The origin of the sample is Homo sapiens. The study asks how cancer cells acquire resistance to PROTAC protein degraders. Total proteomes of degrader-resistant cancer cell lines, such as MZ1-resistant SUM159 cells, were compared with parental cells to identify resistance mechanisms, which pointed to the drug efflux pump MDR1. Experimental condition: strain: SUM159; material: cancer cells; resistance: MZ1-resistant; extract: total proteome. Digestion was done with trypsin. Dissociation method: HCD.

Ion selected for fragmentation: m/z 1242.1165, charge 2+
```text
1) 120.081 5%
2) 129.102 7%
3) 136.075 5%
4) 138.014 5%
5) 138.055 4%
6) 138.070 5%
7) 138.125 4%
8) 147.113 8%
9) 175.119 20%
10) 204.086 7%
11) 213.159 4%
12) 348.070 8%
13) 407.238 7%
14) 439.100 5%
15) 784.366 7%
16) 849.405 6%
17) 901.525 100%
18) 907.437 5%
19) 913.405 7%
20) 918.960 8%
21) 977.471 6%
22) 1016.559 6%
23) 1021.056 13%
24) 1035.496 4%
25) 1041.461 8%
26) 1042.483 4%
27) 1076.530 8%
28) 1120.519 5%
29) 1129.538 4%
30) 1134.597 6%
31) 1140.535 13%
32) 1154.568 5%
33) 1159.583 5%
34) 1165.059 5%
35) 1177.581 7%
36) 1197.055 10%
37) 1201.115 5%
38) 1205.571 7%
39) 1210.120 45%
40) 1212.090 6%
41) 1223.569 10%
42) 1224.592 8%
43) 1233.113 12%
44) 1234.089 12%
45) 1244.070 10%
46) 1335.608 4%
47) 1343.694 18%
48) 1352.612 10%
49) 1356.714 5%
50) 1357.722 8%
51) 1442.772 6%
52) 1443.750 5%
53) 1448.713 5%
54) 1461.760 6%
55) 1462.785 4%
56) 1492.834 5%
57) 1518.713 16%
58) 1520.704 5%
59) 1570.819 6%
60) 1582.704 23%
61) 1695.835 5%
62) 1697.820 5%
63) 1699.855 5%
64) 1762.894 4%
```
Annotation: y1+ +R (175.119); y8+ (901.525); y9+ +D (1016.559); y12+ +TPE (1343.694); y13+ +V (1442.772); y14+ +Q (1570.819); y15+ +E (1699.855); y16++ +H (918.960); b7+ (784.366); b8+ +E (913.405); b9+ +Q (1041.461); b10+ +V (1140.535); b14+ (1582.704); b8-CH4SO+ (849.405); b9-CH4SO+ (977.471); b10-CH4SO+ (1076.530); b11-CH4SO+ (1177.581); b11-H2O+ (1223.569); b14-CH4SO+ (1518.713); precursor-CH4SO++ (1210.120); precursor-H2O++ (1233.113); immonium F (120.081)
Suggested sequence: GLTM[Oxidation]LDHEQVTPEDPGAQFLIR (0.90)
Formula: C108H171N29O36S
Share of listed intensity explained: 57%
Backbone bonds with an ion: 8 of 21
Protein: SUMO-activating enzyme subunit 1 (SAE1, Q9UBE0)
Position in protein: 62-83
Protein's organism: Homo sapiens
Neutral mass: 2482.218 Da
Residues whose order the peaks leave open: G1-D6, T11-E13, P15-I21